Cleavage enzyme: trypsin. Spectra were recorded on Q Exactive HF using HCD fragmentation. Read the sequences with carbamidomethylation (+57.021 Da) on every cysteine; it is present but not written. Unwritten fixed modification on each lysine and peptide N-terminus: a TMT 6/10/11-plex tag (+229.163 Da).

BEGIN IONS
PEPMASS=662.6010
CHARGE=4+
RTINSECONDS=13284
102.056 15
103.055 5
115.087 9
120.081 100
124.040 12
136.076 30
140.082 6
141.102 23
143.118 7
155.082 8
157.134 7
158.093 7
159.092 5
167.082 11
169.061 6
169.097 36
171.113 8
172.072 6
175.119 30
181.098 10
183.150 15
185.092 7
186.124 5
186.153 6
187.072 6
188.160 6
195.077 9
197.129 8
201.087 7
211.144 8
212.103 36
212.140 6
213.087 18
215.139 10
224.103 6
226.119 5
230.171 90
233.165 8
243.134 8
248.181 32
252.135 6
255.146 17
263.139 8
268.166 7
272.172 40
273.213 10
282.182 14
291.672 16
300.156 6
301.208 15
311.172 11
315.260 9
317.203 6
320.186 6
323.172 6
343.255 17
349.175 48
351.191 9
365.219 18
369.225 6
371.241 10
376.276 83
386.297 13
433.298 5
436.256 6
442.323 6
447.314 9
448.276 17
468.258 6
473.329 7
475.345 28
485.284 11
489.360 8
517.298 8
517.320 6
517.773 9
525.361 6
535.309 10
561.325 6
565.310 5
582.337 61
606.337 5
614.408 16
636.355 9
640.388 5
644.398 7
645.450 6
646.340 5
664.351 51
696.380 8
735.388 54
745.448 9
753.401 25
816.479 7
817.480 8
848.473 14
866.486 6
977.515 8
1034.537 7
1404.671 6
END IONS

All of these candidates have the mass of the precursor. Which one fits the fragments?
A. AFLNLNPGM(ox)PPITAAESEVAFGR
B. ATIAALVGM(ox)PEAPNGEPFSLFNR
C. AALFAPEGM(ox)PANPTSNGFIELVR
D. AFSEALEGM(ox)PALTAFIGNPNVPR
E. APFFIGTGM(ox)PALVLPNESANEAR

Choice D, AFSEALEGM(ox)PALTAFIGNPNVPR.

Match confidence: very strong
Ions assigned: 102.06 is immonium E | 120.08 is immonium F | 158.09 is y1-NH3 | 175.12 is y1 | 186.12 is y3²⁺ | 230.17 is intact tag | 255.15 is y2-NH3 | 272.17 is y2 | 273.21 is a1 | 282.18 is int. PAL | 291.67 is y5²⁺ | 300.16 is int. LEG | 301.21 is b1 | 311.17 is int. PNV | 371.24 is y3 | 448.28 is b2 | 468.26 is y4-NH3 | 485.28 is y4 | 517.30 is b3-H2O | 535.31 is b3 | 565.31 is y5-NH3 | 582.34 is y5 | 636.36 is a4 | 646.34 is b4-H2O | 664.35 is b4 | 696.38 is y6 | 735.39 is b5 | 753.40 is y7 | 848.47 is b6 | 866.49 is y8 | 977.52 is b7 | 1034.54 is b8